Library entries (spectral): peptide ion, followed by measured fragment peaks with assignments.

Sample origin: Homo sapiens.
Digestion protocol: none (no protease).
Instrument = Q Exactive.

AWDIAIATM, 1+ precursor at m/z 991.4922
211.143 4
217.133 4
229.117 6
249.159 6
251.104 14 y2
253.190 4
256.164 18 int AIA
258.122 21 b2
276.132 4
286.174 4 int IAT
298.211 11 int IAI
300.153 25 int DIA
302.112 19
304.130 11 y3-18
324.227 4
327.200 7
339.201 4
357.210 8 int AIAT
369.247 5 int IAIA
371.190 33
373.148 90 b3
389.220 7
399.164 8
413.236 14 int DIAI
415.196 6 int WDI
417.213 11 y4-18
426.175 4
441.210 11
442.230 14
444.184 44
456.278 6
458.237 17 a4
460.258 9
484.274 31
486.233 43 b4
488.248 7 y5-18
502.300 4
511.260 5
512.247 18
515.223 5
529.273 30 a5
539.256 13 b5-18
545.342 5
554.293 7
555.311 15
557.268 100 b5
573.337 12
583.284 7
600.313 5
625.329 14
628.305 28
640.306 5
642.354 9 a6
658.318 4
662.300 6
670.353 32 b6
727.400 5
729.353 5
741.382 9 b7
761.360 5
804.074 3
907.756 4
973.462 6
1049.911 3
Confidence: near certain

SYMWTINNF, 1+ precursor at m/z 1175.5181
84.044 23
84.081 76
86.096 90 imm(L/I)
87.055 11 imm(N)
91.054 7
101.071 9
102.055 6
104.052 44 imm(M)
105.033 6
110.071 35
112.086 5
115.086 7
120.080 37 imm(F)
129.101 86
130.064 26
136.075 55 imm(Y)
159.090 87 imm(W)
169.133 8
171.075 6
187.143 25 int TI-28
197.127 8 int TI-18
201.121 5
212.065 10
215.138 20 int TI
223.106 40 a2
226.117 8
228.134 12 int IN
229.091 20 int NN
251.101 100 b2
253.094 8
260.137 7 int WT-28
263.100 7
267.114 6 int YM-28
270.121 22 int WT-18
272.104 7
280.127 13 y2
284.103 9
288.132 15 int WT
290.133 13
295.108 6 int YM
302.114 7
307.127 6
316.125 8
318.125 26 int MW
319.164 6
334.138 12
337.120 13
343.160 8
346.173 7
352.149 5
360.116 9
364.129 8
377.142 18
382.140 38 b3
383.204 8
401.162 29 int MWT-18
419.171 14 int MWT
429.209 7
447.220 8
450.199 6
465.173 12
568.217 7 b4
651.257 11 b5-18
669.265 10 b5
Confidence: near certain